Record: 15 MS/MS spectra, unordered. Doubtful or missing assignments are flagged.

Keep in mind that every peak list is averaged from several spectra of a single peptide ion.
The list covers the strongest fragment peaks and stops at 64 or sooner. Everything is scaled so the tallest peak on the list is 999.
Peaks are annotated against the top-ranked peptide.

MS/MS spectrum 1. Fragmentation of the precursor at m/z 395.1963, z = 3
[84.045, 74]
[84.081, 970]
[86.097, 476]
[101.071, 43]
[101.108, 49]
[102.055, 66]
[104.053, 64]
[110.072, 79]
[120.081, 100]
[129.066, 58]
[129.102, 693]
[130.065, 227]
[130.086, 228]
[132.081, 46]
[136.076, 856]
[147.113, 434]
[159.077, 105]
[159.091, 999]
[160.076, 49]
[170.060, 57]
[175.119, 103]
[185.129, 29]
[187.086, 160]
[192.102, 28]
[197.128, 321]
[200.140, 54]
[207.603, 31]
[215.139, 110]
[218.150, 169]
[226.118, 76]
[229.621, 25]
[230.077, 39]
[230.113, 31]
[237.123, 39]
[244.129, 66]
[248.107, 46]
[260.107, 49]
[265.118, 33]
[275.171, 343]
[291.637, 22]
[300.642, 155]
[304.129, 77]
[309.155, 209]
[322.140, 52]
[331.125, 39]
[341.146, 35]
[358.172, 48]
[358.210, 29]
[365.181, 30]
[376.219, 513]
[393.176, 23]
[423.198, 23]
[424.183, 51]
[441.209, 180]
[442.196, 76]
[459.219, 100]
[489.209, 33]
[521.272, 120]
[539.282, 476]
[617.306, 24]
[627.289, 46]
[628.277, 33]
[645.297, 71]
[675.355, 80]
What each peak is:
imm K-NH3: 84.081
GA-CO internal: 101.071
a1: 101.108
GA internal: 129.066
y1-H2O: 129.102
y1-NH3: 130.086
imm Y: 136.076
y1: 147.113
TG internal: 159.077
imm W: 159.091
y2-H2O: 200.140
y2: 218.150
b2-H2O: 226.118
DN internal: 230.077
b4++: 230.113
YT-CO internal: 237.123
b2: 244.129
YT internal: 265.118
y3: 275.171
YTG-H2O internal: 304.129
YTG internal: 322.140
DNT internal: 331.125
b3-NH3: 341.146
b3: 358.172
y4-H2O: 358.210
y4: 376.219
YTGA internal: 393.176
b4-H2O: 441.209
b4-NH3: 442.196
b4: 459.219
y5-H2O: 521.272
y5: 539.282
a5: 617.306
b5-H2O: 627.289
b5-NH3: 628.277
b5: 645.297
Peptide: KDNTWYTGAK (confident)
From protein: Outer membrane protein A (ompA, P0A910) | Location: 24-33

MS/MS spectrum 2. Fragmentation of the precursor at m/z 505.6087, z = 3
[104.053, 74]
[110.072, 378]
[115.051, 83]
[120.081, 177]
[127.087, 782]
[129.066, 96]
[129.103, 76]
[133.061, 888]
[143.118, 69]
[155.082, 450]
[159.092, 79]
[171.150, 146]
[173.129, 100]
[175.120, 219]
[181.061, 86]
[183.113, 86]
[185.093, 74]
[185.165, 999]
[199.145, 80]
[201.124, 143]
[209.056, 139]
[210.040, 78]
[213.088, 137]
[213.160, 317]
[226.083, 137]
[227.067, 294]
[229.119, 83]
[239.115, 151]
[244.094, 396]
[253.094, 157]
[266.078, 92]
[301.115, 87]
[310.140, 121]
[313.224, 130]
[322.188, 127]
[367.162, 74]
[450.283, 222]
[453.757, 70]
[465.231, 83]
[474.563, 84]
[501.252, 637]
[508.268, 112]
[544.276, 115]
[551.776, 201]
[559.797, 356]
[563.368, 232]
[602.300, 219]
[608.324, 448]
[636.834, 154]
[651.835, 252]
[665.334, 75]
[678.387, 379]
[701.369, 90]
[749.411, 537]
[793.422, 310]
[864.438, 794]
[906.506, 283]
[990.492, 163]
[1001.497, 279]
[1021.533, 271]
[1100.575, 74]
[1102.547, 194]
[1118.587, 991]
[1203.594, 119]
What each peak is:
imm H: 110.072
imm F: 120.081
imm W: 159.092
y1: 175.120
a2: 185.165
b2: 213.160
DAG internal: 244.094
y2: 322.188
y8++: 501.252
y3: 508.268
y9++: 551.776
y10++: 602.300
y11++: 651.835
y12++: 701.369
y6: 749.411
y7: 864.438
y8: 1001.497
y9: 1102.547
y10: 1203.594
Peptide: IVVTTHDAGLWFR (confident)

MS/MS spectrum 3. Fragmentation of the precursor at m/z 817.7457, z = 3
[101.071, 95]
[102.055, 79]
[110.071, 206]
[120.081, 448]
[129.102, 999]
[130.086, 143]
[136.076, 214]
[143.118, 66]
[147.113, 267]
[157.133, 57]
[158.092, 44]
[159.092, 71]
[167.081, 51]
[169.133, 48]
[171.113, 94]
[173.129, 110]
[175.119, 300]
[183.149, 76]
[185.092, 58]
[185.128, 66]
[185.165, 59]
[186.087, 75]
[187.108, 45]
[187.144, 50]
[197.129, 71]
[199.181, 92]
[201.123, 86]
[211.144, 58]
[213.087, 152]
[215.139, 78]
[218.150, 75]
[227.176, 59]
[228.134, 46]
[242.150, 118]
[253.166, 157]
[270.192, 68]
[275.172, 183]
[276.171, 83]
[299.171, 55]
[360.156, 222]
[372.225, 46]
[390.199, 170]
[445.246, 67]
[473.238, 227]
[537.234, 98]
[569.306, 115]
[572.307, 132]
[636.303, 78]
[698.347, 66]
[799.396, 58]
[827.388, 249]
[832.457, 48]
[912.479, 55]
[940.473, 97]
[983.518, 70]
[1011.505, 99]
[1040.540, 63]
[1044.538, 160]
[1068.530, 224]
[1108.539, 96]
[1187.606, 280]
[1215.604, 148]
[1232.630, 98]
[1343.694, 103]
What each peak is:
imm E: 102.055
imm F: 120.081
y1-H2O: 129.102
y1-NH3: 130.086
y1: 147.113
LA-CO internal: 157.133
PS-H2O internal: 167.081
b3-H2O++: 175.119
PS internal: 185.092
LA internal: 185.128
y2-NH3: 201.123
PD internal: 213.087
y2: 218.150
LAG internal: 242.150
b2-NH3: 253.166
b2: 270.192
y3: 275.172
FK internal: 276.171
PDF internal: 360.156
y4: 390.199
y5-CH4SO: 473.238
y5: 537.234
b5: 569.306
y6-CH4SO: 572.307
y6: 636.303
b6: 698.347
a7: 799.396
b7: 827.388
y8-CH4SO: 832.457
a8: 912.479
b8: 940.473
a9: 983.518
b9: 1011.505
a10: 1040.540
y10-CH4SO: 1044.538
b10: 1068.530
y10: 1108.539
a11: 1187.606
b11: 1215.604
b12: 1343.694
Peptide: IRPSDEELAGFKPDFIVM[Oxidation]N[Deamidated]GAK (confident)
From protein: Phosphoenolpyruvate carboxykinase (ATP) (pckA, P22259) | Location: 153-174

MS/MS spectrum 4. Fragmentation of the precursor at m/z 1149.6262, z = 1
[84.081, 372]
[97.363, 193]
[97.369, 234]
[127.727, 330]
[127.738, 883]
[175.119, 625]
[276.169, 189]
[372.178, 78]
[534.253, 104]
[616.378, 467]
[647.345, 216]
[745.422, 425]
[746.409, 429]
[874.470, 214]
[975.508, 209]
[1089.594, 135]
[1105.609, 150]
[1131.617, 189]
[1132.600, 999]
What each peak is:
imm K-NH3: 84.081
y1: 175.119
b2: 276.169
EEL internal: 372.178
b4: 534.253
y5: 616.378
b5: 647.345
y6: 745.422
b6: 746.409
b7: 874.470
b8: 975.508
precursor-H2O: 1131.617
precursor-NH3: 1132.600
Peptide: KFEELVQTR (confident)
From protein: Chaperone protein DnaK (dnaK, P0A6Y8) | Location: 528-536

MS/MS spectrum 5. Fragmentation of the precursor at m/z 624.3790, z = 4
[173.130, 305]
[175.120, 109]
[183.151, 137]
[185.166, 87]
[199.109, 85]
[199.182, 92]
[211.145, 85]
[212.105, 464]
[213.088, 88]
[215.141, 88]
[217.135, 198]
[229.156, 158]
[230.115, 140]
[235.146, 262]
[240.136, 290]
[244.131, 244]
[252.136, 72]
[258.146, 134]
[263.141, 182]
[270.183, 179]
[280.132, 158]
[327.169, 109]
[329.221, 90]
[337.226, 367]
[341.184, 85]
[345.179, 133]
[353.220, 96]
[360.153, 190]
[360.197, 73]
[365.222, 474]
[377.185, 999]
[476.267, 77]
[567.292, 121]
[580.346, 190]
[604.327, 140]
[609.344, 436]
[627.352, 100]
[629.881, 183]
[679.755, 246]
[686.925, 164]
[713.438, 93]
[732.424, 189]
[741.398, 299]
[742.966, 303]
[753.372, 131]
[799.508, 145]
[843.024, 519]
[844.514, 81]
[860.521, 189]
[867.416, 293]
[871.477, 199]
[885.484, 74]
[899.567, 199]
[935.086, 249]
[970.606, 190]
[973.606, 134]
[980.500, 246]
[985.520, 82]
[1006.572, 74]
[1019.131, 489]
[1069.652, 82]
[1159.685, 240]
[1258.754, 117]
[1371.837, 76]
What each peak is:
a2: 173.130
y1: 175.120
TP internal: 199.109
b3-H2O: 240.136
SGV internal: 244.131
b3: 258.146
TPAA internal: 341.184
SGVT internal: 345.179
PAAI internal: 353.220
y4: 476.267
y9++: 580.346
y5: 604.327
y10++: 629.881
y18+++: 679.755
y19+++: 713.438
y6: 732.424
y12++: 742.966
y13++: 799.508
y14++: 843.024
y7: 860.521
y15++: 899.567
y16++: 935.086
y17++: 970.606
y8: 973.606
y18++: 1019.131
y19++: 1069.652
y9: 1159.685
y10: 1258.754
y11: 1371.837
Peptide: ISGVTPAAISILLVWLKKQGMLR (confident)
From protein: tRNA uridine 5-carboxymethylaminomethyl modification enzyme MnmG (mnmG, P0A6U3) | Location: 604-626

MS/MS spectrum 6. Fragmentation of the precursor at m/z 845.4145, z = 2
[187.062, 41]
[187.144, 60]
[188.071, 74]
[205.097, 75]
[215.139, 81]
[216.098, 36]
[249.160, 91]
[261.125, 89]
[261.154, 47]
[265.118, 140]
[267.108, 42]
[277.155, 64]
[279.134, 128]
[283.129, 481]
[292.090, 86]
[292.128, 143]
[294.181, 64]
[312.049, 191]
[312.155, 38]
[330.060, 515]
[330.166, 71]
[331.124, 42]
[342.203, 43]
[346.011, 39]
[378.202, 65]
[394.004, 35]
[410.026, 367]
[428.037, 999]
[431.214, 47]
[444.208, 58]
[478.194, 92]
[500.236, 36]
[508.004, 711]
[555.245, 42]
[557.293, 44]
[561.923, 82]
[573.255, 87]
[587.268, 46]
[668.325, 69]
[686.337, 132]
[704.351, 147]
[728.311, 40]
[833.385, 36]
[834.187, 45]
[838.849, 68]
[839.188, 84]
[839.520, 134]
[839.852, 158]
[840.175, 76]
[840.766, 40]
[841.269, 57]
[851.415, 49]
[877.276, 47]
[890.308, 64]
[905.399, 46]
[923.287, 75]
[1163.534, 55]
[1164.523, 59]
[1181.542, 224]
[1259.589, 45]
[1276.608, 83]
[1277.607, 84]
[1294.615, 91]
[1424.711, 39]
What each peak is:
a2: 187.144
b2: 215.139
y2-H2O: 265.118
y2: 283.129
b3-H2O: 312.155
b3: 330.166
NTD internal: 331.124
DLL internal: 342.203
y3-H2O: 378.202
b4: 431.214
NTDL internal: 444.208
FNTD internal: 478.194
b5-H2O: 500.236
b6-H2O: 587.268
b7-H2O: 686.337
b7: 704.351
b8: 851.415
b11: 1181.542
b12-H2O: 1276.608
b12-H2O iso1: 1277.607
b12: 1294.615
Peptide: ITDTSSVFNTDLLYT (confident)
From protein: Fumarate reductase flavoprotein subunit (frdA, P00363) | Location: 492-506

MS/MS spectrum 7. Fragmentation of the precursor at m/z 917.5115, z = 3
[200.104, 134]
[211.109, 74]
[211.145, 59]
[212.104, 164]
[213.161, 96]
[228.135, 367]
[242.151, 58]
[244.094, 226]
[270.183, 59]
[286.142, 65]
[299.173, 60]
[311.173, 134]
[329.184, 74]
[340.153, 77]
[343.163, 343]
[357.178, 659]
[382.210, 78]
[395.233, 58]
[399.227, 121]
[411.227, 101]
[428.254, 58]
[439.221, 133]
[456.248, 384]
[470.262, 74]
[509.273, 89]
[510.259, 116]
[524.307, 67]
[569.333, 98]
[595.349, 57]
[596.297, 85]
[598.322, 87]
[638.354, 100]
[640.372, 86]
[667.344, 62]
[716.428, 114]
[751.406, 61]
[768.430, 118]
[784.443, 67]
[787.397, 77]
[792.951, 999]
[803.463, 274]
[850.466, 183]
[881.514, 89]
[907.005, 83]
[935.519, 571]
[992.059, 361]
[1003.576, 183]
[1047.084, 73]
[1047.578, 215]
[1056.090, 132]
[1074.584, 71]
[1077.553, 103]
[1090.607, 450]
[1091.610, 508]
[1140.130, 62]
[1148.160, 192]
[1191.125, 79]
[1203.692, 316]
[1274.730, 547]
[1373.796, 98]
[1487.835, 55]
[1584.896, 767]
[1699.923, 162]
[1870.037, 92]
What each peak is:
AQ internal: 200.104
b2-NH3: 211.109
PN internal: 212.104
VL internal: 213.161
b2: 228.135
QL internal: 242.151
NE internal: 244.094
GLD internal: 286.142
QLG internal: 299.173
PNV internal: 311.173
a3: 329.184
b3-NH3: 340.153
NEV internal: 343.163
b3: 357.178
PNVA internal: 382.210
LGLD internal: 399.227
a4: 428.254
b4-NH3: 439.221
b4: 456.248
b5: 569.333
b6: 640.372
y6: 716.428
b7-NH3: 751.406
b7: 768.430
y15-NH3++: 784.443
y15++: 792.951
y7: 803.463
y16++: 850.466
b8: 881.514
y17++: 907.005
y18++: 935.519
y19++: 992.059
y9: 1003.576
y20-H2O++: 1047.084
y20-NH3++: 1047.578
y20++: 1056.090
y10: 1090.607
y21++: 1091.610
y22++: 1148.160
y11: 1203.692
y12: 1274.730
y13: 1373.796
y14: 1487.835
y15: 1584.896
y16: 1699.923
y18: 1870.037
Peptide: INEVLAQLGLDPNVALSSLSGGWLRK (confident)
From protein: ATP-binding protein Uup (uup, P43672) | Location: 139-164

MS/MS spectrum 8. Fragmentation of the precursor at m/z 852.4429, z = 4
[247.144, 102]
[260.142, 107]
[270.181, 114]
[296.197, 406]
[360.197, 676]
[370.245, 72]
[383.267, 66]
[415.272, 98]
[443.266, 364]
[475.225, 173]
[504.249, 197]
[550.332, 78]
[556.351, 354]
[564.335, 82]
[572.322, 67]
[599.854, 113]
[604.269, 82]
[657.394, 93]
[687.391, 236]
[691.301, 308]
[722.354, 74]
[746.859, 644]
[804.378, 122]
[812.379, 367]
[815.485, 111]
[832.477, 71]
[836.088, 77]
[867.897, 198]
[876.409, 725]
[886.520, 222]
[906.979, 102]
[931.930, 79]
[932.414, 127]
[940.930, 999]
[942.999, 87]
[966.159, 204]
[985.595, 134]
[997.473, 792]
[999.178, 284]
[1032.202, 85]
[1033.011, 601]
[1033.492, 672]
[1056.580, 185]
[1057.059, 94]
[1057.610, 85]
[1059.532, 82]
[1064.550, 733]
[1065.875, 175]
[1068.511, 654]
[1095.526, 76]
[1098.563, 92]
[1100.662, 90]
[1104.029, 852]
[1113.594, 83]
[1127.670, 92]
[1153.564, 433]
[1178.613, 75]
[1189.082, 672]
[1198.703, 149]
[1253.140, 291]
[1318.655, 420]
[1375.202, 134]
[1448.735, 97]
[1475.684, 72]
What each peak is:
PVV internal: 296.197
y3: 360.197
KAVA internal: 370.245
PVVF internal: 443.266
y4: 475.225
PVVFI internal: 556.351
y5: 604.269
b6: 657.394
PVVFIM internal: 687.391
y6: 691.301
y13++: 746.859
y7: 804.378
y14++: 812.379
y23+++: 836.088
y15-H2O++: 867.897
y16-H2O++: 932.414
y18++: 1033.492
y20-H2O++: 1095.526
y30+++: 1098.563
b10: 1100.662
y13-NH3: 1475.684
Peptide: ITPVVFIMKAVAAALEQ[Deamidated]MPRFNSSLSEDGQR (likely); else ITPVVFIMKAVAAALEQMPRFN[Deamidated]SSLSEDGQR (unlikely)
Positional isomers that this scan does not fully resolve.
From protein: Dihydrolipoyllysine-residue acetyltransferase component of pyruvate dehydrogenase complex (aceF, P06959) | Location: 457-487

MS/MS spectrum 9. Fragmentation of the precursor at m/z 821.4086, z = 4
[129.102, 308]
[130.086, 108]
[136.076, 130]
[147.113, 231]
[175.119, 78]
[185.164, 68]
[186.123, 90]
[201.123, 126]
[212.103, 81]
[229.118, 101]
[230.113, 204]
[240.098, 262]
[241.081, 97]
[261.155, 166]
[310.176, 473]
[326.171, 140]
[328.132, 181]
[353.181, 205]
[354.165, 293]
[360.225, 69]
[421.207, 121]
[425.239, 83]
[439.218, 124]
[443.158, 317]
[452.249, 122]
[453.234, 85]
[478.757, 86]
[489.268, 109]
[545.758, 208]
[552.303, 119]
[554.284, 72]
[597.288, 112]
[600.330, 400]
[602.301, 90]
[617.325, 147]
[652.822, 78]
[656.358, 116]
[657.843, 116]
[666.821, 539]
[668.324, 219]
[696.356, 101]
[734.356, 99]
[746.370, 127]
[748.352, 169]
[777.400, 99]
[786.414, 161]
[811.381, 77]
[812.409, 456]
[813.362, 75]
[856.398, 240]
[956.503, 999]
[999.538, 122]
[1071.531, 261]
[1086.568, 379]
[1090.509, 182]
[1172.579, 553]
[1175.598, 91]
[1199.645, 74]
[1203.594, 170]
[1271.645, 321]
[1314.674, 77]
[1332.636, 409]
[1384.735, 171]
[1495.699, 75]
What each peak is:
y1-H2O: 129.102
y1-NH3: 130.086
imm Y: 136.076
y1: 147.113
a2: 201.123
b2: 229.118
y2: 261.155
b3: 326.171
y3: 360.225
y8++: 478.757
y4: 489.268
PLEQE internal: 597.288
y5: 617.325
PLEQEV internal: 696.356
y6: 746.370
y8: 956.503
y9: 1071.531
y10: 1172.579
y11: 1271.645
y12: 1384.735
Peptide: IDPN[Deamidated]GENDRYPLQKQEIVTDPLEQEVNK (likely); else IDPNGEN[Deamidated]DRYPLQKQEIVTDPLEQEVNK (unlikely)
Positional isomers that this scan does not fully resolve.
From protein: NADH-quinone oxidoreductase subunit B (nuoB, P0AFC7) | Location: 8-35

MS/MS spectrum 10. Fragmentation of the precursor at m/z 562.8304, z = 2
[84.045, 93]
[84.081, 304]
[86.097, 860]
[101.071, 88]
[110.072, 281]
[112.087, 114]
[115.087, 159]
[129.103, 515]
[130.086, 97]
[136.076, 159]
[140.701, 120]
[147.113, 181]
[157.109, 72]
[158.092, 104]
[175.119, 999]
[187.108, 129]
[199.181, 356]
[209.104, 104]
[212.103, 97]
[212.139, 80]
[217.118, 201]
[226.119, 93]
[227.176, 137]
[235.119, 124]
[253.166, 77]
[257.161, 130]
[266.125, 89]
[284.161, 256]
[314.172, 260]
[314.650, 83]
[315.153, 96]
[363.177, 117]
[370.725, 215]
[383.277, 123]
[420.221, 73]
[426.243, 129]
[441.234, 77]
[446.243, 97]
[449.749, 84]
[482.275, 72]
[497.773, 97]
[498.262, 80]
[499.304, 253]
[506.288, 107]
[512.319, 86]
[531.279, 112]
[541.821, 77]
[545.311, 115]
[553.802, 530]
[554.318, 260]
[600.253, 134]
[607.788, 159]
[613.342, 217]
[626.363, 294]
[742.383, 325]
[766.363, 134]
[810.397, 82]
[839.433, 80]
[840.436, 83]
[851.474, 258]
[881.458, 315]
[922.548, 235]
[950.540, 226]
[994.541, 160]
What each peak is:
imm E-H2O: 84.045
imm L/I: 86.097
imm Q: 101.071
imm R-NH3: 112.087
y1-H2O: 157.109
y1-NH3: 158.092
y1: 175.119
a2: 199.181
NP internal: 212.103
PQ internal: 226.119
b2: 227.176
y2-NH3: 257.161
b3: 383.277
b7++: 426.243
y7-NH3++: 441.234
y7++: 449.749
y4-NH3: 482.275
y8-NH3++: 497.773
y4: 499.304
y8++: 506.288
b4: 512.319
precursor-NH3++: 554.318
y5: 613.342
b5: 626.363
y6: 742.383
b7: 851.474
y7-NH3: 881.458
a8: 922.548
b8: 950.540
y8-NH3: 994.541
Peptide: ILRENPQVR (confident)
From protein: Exodeoxyribonuclease I (sbcB, P04995) | Location: 336-344

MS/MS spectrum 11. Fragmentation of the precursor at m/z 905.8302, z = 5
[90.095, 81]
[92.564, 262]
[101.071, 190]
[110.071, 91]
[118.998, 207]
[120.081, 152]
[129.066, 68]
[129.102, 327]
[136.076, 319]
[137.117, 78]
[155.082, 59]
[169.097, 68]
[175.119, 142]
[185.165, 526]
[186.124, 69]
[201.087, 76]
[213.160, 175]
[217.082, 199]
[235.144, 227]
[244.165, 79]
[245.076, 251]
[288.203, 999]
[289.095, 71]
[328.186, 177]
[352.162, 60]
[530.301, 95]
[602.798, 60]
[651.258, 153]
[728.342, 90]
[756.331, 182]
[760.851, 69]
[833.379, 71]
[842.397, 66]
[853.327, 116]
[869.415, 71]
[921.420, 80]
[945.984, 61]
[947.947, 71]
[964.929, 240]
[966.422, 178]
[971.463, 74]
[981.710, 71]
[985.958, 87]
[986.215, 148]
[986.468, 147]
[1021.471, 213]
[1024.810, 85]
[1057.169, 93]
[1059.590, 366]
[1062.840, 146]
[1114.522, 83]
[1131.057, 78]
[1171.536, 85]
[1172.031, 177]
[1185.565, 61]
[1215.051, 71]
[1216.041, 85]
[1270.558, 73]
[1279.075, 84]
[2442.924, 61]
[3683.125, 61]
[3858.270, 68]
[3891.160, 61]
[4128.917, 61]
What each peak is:
imm Q: 101.071
imm H: 110.071
y1: 175.119
a2: 185.165
b2: 213.160
y2: 288.203
b3: 328.186
y12++: 602.798
y18++: 921.420
y19++: 964.929
y9-NH3: 986.468
y20++: 1021.471
y30+++: 1024.810
y21++: 1114.522
y22++: 1171.536
y22++ iso1: 1172.031
y23++: 1215.051
y24++: 1279.075
Peptide: IVDEQPGAEC[Carbamidomethyl]QLIGTATGKQSNWLSGQHGEEGGSMRGAANDLR (probable)
From protein: Uncharacterized protein YjeI (yjeI, P0AF70) | Location: 34-76

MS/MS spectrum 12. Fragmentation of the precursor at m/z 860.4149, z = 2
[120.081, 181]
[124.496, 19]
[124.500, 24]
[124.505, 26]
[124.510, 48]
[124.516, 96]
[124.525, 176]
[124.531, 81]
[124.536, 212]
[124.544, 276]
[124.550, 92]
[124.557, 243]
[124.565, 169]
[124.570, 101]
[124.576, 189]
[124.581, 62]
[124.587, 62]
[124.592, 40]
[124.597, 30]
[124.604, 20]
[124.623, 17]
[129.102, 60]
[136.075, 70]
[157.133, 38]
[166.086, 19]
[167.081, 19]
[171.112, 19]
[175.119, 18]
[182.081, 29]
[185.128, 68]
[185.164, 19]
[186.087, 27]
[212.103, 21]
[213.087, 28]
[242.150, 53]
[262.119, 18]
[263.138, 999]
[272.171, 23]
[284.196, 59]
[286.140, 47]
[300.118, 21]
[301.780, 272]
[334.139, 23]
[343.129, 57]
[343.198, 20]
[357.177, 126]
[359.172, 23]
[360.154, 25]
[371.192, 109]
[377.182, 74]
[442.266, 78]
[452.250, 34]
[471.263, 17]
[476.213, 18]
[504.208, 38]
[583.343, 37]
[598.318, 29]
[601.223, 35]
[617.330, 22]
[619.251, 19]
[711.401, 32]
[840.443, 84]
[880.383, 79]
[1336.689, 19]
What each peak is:
imm F: 120.081
a2: 157.133
y1: 166.086
b2: 185.128
b3: 242.150
y2: 263.138
GEV internal: 286.140
PDS internal: 300.118
a4: 343.198
AGEV internal: 357.177
y3-H2O: 359.172
y3-NH3: 360.154
b4: 371.192
y3: 377.182
b5-H2O: 452.250
PDSGF internal: 504.208
b6: 583.343
b7: 711.401
b8: 840.443
y8: 880.383
Peptide: IAGEVIQEPDSGFNPF (confident)
From protein: Uncharacterized ABC transporter permease YbbP (ybbP, P77504) | Location: 153-168

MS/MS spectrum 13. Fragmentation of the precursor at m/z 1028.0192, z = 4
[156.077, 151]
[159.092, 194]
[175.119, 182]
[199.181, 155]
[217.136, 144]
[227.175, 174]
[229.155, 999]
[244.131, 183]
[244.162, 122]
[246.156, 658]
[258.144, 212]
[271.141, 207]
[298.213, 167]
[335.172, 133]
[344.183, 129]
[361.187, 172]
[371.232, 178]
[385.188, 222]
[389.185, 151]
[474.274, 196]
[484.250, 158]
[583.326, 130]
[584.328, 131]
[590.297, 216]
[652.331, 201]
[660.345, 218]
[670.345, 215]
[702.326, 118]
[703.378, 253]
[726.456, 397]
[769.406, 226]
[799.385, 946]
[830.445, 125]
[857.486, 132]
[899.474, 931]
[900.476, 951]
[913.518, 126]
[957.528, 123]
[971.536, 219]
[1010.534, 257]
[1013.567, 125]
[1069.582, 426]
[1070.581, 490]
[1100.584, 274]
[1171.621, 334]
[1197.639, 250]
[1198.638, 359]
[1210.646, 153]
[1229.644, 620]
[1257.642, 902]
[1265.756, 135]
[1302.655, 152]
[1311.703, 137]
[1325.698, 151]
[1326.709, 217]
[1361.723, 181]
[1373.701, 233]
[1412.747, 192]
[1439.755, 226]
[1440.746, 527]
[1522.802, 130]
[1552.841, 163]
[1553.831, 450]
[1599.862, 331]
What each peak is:
imm W: 159.092
y1: 175.119
y2: 246.156
SAV internal: 258.144
y3: 361.187
SAVL internal: 371.232
MSAV internal: 389.185
y5: 660.345
y8: 899.474
y8 iso1: 900.476
y10: 1069.582
y10 iso1: 1070.581
y11: 1197.639
y11 iso1: 1198.638
y12: 1325.698
y12 iso1: 1326.709
Peptide: IN[Deamidated]DAVYAEVVGHGEVWSARLMSAVLN[Deamidated]QQGLPAAWLDAR (probable)
From protein: Bifunctional aspartokinase/homoserine dehydrogenase 2 (metL, P00562) | Location: 117-154

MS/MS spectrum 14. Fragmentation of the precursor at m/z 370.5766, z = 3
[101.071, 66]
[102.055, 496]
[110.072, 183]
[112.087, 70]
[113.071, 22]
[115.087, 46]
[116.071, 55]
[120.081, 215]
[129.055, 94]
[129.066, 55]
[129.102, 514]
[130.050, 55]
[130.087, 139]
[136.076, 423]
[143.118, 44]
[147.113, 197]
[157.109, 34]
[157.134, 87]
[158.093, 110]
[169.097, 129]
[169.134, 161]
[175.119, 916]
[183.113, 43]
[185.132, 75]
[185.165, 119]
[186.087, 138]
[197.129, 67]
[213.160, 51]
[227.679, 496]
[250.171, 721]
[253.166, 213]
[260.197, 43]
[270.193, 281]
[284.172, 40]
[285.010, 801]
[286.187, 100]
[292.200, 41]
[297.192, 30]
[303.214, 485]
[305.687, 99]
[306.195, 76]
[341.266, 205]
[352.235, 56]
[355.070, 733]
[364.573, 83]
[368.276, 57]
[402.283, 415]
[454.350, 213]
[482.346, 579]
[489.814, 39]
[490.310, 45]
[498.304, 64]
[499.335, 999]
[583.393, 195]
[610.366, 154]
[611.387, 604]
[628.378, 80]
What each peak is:
imm E: 102.055
imm R-NH3: 112.087
y1-H2O: 157.109
y1-NH3: 158.093
PV-CO internal: 169.134
y1: 175.119
b3++: 185.132
VI-CO internal: 185.165
PV internal: 197.129
VI internal: 213.160
y4++: 250.171
b2-NH3: 253.166
b2: 270.193
y2-NH3: 286.187
b5-H2O++: 297.192
y2: 303.214
y5-H2O++: 305.687
b5++: 306.195
a3: 341.266
b3-NH3: 352.235
precursor-H2O+++: 364.573
y3: 402.283
a4: 454.350
b4: 482.346
y8-H2O++: 489.814
y8-NH3++: 490.310
RVIE internal: 498.304
y4: 499.335
a5: 583.393
y5-H2O: 610.366
b5: 611.387
y5: 628.378
Peptide: IRVIEPVKR (confident)
From protein: Tryptophanase (tnaA, P0A853) | Location: 13-21

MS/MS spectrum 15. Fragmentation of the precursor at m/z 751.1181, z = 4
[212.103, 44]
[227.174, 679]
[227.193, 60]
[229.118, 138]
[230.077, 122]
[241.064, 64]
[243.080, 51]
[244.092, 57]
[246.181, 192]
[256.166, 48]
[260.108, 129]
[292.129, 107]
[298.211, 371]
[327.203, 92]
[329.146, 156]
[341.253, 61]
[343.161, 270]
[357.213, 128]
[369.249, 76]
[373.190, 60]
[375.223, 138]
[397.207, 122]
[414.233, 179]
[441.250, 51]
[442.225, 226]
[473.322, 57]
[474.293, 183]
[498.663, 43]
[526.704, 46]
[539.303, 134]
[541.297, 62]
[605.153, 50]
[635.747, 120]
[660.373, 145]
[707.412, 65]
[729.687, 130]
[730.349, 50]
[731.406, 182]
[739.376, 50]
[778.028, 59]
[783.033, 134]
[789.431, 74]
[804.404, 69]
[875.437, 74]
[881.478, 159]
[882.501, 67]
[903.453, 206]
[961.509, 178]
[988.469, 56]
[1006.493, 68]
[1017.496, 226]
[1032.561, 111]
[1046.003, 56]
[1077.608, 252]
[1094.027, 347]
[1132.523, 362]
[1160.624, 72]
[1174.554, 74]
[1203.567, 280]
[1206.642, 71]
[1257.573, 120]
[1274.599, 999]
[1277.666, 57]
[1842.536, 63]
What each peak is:
b2: 229.118
b3: 343.161
a4: 414.233
y8++: 441.250
b4: 442.225
y4: 473.322
y10++: 539.303
y6: 707.412
y8: 881.478
y18++: 988.469
y19++: 1046.003
y10: 1077.608
y21++: 1174.554
y11: 1206.642
y12: 1277.666
Peptide: IDNVLVC[Carbamidomethyl]PN[Deamidated]SNC[Carbamidomethyl]ISHAEPVSSSFAVRK (likely); else IDNVLVC[Carbamidomethyl]PNSN[Deamidated]C[Carbamidomethyl]ISHAEPVSSSFAVRK (unlikely)
Positional isomers that this scan does not fully resolve.
From protein: Aspartate carbamoyltransferase regulatory chain (pyrI, P0A7F3) | Location: 103-129

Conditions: In terms of species, the sample is from Escherichia coli. Fragmented by HCD.